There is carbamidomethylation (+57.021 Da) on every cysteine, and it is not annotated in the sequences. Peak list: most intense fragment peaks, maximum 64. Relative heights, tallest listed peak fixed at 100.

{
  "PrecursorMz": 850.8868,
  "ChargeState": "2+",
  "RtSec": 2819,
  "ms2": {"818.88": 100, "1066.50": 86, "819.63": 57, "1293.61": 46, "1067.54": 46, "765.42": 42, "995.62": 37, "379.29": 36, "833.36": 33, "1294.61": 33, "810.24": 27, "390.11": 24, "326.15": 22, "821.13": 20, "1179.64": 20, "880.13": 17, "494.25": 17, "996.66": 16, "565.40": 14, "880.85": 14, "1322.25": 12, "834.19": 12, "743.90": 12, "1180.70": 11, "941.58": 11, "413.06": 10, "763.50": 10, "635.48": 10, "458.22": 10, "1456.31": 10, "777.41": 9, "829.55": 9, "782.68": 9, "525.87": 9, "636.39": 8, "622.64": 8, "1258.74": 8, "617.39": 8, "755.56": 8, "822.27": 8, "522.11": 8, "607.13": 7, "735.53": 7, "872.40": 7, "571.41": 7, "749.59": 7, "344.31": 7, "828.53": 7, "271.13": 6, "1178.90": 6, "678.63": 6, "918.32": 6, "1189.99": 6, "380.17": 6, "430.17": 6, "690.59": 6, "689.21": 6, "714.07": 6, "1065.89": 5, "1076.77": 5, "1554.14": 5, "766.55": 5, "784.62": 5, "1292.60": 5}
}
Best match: M[+15.9949]PYNIADDSLADFGR
Confidence: very strong, 99%
Modifications: oxidation on M1; Calculated mass: 1699.7512 Da; Mass error: +4.6 ppm; Explained intensity: 49%; Cleavages seen: 10 of 14; Neutral mass: 1699.759 Da; Order not fixed by the main ion series: P2-Y3, S9-L10, F13-R15
Annotation:
* 379.29 = y3
* 494.25 = y4
* 565.40 = y5
* 765.42 = y7
* 995.62 = y9
* 1066.50 = y10
* 1179.64 = y11
* 1293.61 = y12
* 777.41 = y14²⁺
* 522.11 = b4
* 635.48 = b5
* 821.13 = b7
* 390.11 = b3-H2O
* 617.39 = b5-H2O
* 689.21 = b6-NH3
* 918.32 = b8-H2O
* 607.13 = a5
* 766.55 = y7 13C
* 822.27 = b7 13C
* 996.66 = y9 13C
* 1067.54 = y10 13C
* 1180.70 = y11 13C
* 1294.61 = y12 13C

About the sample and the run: Cleaved with trypsin. Fragmentation type: CID. Low-resolution MS/MS; allow 0.5 m/z on fragment masses.